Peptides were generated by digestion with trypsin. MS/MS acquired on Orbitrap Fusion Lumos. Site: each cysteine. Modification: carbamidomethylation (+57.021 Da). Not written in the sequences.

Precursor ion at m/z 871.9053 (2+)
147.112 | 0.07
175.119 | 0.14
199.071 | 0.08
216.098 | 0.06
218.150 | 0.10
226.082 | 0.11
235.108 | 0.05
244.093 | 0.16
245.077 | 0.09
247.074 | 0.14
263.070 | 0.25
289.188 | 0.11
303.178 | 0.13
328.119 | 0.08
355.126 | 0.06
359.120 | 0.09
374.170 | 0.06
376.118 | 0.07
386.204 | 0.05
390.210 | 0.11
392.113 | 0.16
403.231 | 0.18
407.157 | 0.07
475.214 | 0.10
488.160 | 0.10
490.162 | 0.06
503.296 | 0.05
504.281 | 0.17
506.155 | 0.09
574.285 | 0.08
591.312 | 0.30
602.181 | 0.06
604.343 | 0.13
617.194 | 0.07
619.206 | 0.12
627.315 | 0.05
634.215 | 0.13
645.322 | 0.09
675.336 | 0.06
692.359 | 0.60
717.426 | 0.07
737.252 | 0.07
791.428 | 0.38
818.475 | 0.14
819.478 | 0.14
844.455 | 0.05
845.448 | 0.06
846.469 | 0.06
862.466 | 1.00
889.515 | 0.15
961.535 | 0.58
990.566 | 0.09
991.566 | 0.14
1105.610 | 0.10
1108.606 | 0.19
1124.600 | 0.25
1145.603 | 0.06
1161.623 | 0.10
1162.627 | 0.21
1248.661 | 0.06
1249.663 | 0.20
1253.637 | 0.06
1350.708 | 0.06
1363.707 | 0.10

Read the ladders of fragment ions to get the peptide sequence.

Precursor: m/z 871.9053; charge: 2+; neutral mass: 1741.796 Da.

y ions, from the C-terminus, starting at water plus a proton (19.018):
y1 147.112: +128.094 = K
y2 218.150: +71.038 = A
y3 289.188: +71.038 = A
y4 403.231: +114.043 = N
y5 504.281: +101.050 = T
y6 591.312: +87.031 = S
y7 692.359: +101.047 = T
y8 791.428: +99.069 = V
y9 862.466: +71.038 = A
y10 961.535: +99.069 = V
y11 1124.600: +163.065 = Y
y12 1253.637: +129.037 = E
Between the last y ion and the whole peptide (MH+): 489.17 = an unread stretch

Stepping through the b ions from the N-terminus, beginning from a proton (1.007):
b2 247.074: +246.067 = a gap, perhaps D + M
b3 376.118: +129.044 = E
b4 490.162: +114.044 = N
b5 619.206: +129.044 = E

These steps get as far as {246.067}ENEYVAVTSTNAAK, leaving the gaps open.

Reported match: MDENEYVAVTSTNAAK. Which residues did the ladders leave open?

MD weighs 246.067, for the gap of 246.067.
The whole peptide comes to 1741.783 Da, against 1741.796 measured.

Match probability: 0.99
Annotated peaks:
mz,ion
147.112,y1
218.150,y2
289.188,y3
403.231,y4
504.281,y5
591.312,y6
692.359,y7
791.428,y8
862.466,y9
961.535,y10
1124.600,y11
1253.637,y12
247.074,b2
376.118,b3
490.162,b4
619.206,b5
386.204,y4-NH3
574.285,y6-NH3
675.336,y7-NH3
844.455,y9-H2O
845.448,y9-NH3
602.181,b5-NH3
216.098,TN internal
226.082,EN-H2O internal
244.093,EN internal
245.077,DE internal
359.120,DEN internal
374.170,STNA internal
407.157,NEY internal